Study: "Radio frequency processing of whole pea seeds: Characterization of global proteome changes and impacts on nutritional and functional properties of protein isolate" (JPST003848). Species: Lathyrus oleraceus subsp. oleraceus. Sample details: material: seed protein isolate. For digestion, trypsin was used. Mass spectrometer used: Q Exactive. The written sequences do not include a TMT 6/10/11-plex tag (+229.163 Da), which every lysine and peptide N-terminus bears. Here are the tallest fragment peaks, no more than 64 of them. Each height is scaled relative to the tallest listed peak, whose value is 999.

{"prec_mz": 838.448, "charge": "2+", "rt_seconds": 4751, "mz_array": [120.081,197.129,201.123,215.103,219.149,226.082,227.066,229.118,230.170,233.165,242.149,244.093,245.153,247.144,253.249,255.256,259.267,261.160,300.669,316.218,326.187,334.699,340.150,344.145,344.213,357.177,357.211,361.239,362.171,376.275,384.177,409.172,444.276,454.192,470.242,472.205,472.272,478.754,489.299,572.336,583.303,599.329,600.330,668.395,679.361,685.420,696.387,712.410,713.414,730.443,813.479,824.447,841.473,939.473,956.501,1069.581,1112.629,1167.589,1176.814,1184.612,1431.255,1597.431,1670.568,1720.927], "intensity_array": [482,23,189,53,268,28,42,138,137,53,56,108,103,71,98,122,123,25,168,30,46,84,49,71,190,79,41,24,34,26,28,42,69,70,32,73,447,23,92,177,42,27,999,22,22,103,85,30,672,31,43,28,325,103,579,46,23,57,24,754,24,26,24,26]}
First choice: NQQLQDLDLFVN
How sure: 0.50
Also possible: NQQLQDLDIFVN (0.50)
I/L variants: identical fragment masses.
Precursor neutral mass: 1674.881 Da
Fragment matches (first sequence): {"immonium F": 120.081, "internal DL-CO": 201.123, "y_2-NH3": 215.103, "internal FV-CO": 219.149, "internal DL": 229.118, "tag ion": 230.170, "internal LF-CO": 233.165, "internal QL": 242.149, "internal QD": 244.093, "internal FV": 247.144, "internal LF": 261.160, "a_1": 316.218, "internal DLD": 344.145, "b_1": 344.213, "internal LQD": 357.177, "y_3-NH3": 362.171, "a_2": 444.276, "internal QDLD": 472.205, "b_2": 472.272, "a_3": 572.336, "b_3-NH3": 583.303, "b_3": 600.330, "a_4": 685.420, "b_4-NH3": 696.387, "b_4": 713.414, "a_5": 813.479, "b_5-NH3": 824.447, "b_5": 841.473, "b_6-NH3": 939.473, "b_6": 956.501, "b_7": 1069.581, "b_8-NH3": 1167.589, "b_8": 1184.612}